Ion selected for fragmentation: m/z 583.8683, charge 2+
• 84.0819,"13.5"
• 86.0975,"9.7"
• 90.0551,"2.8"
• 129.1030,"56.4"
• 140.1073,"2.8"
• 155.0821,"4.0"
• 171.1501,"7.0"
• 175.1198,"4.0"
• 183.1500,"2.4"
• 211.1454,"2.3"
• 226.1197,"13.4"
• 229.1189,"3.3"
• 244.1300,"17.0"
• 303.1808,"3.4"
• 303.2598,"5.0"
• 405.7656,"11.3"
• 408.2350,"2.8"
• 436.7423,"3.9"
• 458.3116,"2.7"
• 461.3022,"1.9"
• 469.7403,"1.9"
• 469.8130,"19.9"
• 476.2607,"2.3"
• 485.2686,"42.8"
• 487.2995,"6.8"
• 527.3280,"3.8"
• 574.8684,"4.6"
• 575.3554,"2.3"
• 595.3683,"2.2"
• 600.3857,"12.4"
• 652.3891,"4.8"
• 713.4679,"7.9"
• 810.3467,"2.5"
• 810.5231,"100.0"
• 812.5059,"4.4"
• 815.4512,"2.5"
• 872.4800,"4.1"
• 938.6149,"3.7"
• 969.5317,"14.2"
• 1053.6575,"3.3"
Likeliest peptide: IDKPILK[Propionyl]AGR [strong]
Modified residues: propionylation on K7
Calculated monoisotopic mass: 1165.7183 Da
Precursor mass error: +3.2 ppm
Explained intensity: 56%
Bonds covered: 8 of 9
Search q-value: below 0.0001
Neutral mass: 1165.722 Da
What each peak is: 84.0819 is imm K-NH3 | 86.0975 is imm L/I | 175.1198 is y1+ | 183.1500 is PI-CO internal | 211.1454 is PI internal | 229.1189 is b2+ | 244.1300 is DK internal | 303.1808 is y3+ | 405.7656 is y7++ | 461.3022 is y8-NH3++ | 469.8130 is y8++ | 487.2995 is y4+ | 527.3280 is y9++ | 574.8684 is precursor-H2O++ | 575.3554 is precursor-NH3++ | 600.3857 is y5+ | 713.4679 is y6+ | 810.5231 is y7+ | 938.6149 is y8+ | 1053.6575 is y9+

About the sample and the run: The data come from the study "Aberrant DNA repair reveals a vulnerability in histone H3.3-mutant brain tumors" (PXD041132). The sample is from Homo sapiens. The study asks how pediatric glioma histone H3.3 mutations (K27M, G34R, G34V) affect histone modifications alongside aberrant DNA repair. U2OS cells expressing SNAP-tagged wild-type or mutant H3.3 were extracted, and histone bands were profiled for post-translational modifications by label-free LC-MS/MS, with solvent blanks included. Recorded for this sample: strain: U2OS; material: cells (histone gel bands from total extract). Proteins were cut into peptides with trypsin. Fragmentation: HCD; instrument: Q Exactive HF.